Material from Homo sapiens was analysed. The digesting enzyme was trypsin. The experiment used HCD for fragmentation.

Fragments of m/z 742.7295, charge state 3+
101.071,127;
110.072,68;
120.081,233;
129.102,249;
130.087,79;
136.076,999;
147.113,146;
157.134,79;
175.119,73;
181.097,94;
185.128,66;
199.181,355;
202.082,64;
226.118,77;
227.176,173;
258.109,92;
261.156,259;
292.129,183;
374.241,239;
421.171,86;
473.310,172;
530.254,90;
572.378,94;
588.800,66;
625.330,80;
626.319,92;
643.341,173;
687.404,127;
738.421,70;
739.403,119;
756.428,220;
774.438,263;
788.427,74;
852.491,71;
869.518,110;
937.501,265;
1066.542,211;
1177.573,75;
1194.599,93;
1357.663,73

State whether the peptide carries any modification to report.
The answer is no.

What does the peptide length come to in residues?
It has 19 residues.

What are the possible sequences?
LINSSQLLYQEYSDVVLNK
Assignment confidence: almost certain
Other contenders: none found

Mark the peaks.
Imm-Y 136.076
a2 199.181
y8 937.501
y7 774.438
y2 261.156
y1-H2O 129.102
y3 374.241
b7 756.428
y9 1066.542
YQ internal 292.129
b6 643.341
b2 227.176
y4 473.310
y1 147.113
Imm-Q 101.071
y6 687.404
b7-NH3 739.403
b8 869.518
y5 572.378
y10 1194.599
QE internal 258.109
b6-NH3 626.319
YQE internal 421.171
b6-H2O 625.330
y1-NH3 130.087
y10-NH3 1177.573
y11 1357.663
b8-NH3 852.491
b7-H2O 738.421
y10-H2O^2 588.800
NS internal 202.082

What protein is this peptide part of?
Rho guanine nucleotide exchange factor 5 (ARHGEF5, Q12774), residues 1089 to 1107.